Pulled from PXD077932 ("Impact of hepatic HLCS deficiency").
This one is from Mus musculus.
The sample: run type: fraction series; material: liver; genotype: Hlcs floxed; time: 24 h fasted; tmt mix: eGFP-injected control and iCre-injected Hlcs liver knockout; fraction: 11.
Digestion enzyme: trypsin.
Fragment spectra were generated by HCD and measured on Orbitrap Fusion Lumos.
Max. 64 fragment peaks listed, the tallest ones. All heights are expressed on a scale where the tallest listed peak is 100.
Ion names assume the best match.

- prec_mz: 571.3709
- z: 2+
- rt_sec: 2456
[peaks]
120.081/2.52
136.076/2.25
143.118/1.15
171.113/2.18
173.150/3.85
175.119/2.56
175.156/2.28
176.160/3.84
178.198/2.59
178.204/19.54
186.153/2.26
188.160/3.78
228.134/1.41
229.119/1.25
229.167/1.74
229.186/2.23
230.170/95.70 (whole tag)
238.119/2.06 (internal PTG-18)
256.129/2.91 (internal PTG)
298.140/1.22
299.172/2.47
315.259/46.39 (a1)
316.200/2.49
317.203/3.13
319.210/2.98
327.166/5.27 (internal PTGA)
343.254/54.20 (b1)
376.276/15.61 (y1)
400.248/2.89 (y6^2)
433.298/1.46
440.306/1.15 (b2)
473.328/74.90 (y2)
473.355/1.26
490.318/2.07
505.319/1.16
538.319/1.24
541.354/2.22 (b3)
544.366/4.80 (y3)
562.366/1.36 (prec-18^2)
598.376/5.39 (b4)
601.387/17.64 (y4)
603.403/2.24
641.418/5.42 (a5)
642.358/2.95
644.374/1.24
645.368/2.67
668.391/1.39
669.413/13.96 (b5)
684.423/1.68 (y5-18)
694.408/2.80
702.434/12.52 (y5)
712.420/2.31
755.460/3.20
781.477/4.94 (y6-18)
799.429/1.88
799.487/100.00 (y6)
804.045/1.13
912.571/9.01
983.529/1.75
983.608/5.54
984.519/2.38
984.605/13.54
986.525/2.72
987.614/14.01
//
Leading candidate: (+229.16)-LPTGAPK(+229.16) 99%
PTMs: a TMT 6/10/11-plex tag on the N-terminus and a TMT 6/10/11-plex tag on K7 | Elemental formula: C47[13C]8H94N10[15N]2O13 | Mass error: +0.0 ppm | Cleavages seen: 6 of 6 | Protein match: Cytoskeleton-associated protein 5 (Ckap5, A2AGT5) | Residues: 221-227 | Residues the ladder does not order: none